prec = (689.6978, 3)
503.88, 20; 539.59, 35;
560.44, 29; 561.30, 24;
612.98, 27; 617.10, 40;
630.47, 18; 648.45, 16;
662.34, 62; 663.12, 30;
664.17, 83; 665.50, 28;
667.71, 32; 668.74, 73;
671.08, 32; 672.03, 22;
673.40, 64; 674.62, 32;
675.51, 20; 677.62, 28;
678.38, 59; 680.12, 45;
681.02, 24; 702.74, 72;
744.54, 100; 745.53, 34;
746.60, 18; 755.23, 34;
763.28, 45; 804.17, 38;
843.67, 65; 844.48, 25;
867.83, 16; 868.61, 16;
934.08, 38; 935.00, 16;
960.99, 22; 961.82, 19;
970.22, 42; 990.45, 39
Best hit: KEM[+15.9949]SGDVKDAFVAIVQSVK, probability 99%
Modifications: oxidation on M3; Error: -0.1 ppm; Matched intensity: 55%; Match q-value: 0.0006
Annotation: [(503.88, "b9^2+"), (539.59, "b10^2+"), (560.44, "y5"), (612.98, "b11^2+"), (662.34, "b12^2+"), (664.17, "b6"), (673.40, "y6"), (702.74, "y13^2+"), (744.54, "y7"), (745.53, "y7 isotope"), (763.28, "b7"), (804.17, "b15^2+"), (843.67, "y8"), (844.48, "y8 isotope"), (867.83, "b16^2+"), (960.99, "b18^2+ or y18-18^2+"), (970.22, "y18^2+"), (990.45, "y9")]

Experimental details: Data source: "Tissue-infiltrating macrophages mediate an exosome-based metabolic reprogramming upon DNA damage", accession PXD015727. The biological source of the sample is Mus musculus. Conditions of this sample: run type: fraction series; material: bone marrow-derived macrophage conditioned medium; medium: serum-free medium; time: 24 hours culture; extract: SDS-PAGE gel slices, in-gel trypsin digest. Digestion enzyme: trypsin. Recorded on LTQ Orbitrap. Fragment masses are of low resolution, good to about 0.5 m/z.